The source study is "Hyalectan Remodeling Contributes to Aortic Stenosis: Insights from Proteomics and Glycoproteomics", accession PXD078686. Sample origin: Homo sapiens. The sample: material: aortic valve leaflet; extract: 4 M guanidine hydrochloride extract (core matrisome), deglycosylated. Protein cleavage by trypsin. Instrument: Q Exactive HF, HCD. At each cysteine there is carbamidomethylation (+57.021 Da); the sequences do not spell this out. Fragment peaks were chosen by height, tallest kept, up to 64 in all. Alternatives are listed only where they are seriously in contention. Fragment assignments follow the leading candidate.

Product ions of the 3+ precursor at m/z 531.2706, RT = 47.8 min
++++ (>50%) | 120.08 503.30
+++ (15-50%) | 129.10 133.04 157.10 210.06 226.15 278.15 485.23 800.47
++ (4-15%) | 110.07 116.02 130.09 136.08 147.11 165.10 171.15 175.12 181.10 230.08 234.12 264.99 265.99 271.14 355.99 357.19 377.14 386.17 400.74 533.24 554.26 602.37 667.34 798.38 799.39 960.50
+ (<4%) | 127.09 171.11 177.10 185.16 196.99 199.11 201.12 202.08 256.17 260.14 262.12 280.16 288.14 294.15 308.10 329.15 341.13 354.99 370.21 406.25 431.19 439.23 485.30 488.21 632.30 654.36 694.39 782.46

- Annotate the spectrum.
  147.11 y(1) | 278.15 y(2) | 406.25 y(3) | 503.30 y(4) | 602.37 y(5) | 800.47 y(7) | 400.74 y(7)^2 | 960.50 y(8) | 157.10 b(2) | 256.17 b(3) | 370.21 b(4) | 632.30 b(6) | 130.09 y(1)-NH3 | 260.14 y(2)-H2O | 782.46 y(7)-H2O | 129.10 a(2) | 171.11 internal PT-CO | 181.10 internal PT-H2O | 199.11 internal PT | 201.12 internal TV | 202.08 internal ND-CO | 226.15 internal PK | 230.08 internal ND | 271.14 internal GVN | 308.10 internal FC | 329.15 internal VND | 357.19 internal PKM | 377.14 internal NDF | 386.17 internal GVND | 120.08 imm(F) | 133.04 imm(C(cam))

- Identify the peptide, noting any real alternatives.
  VGVNDFCPTVPKMK - confident, 99%

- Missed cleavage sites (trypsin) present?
  1 missed: after K12.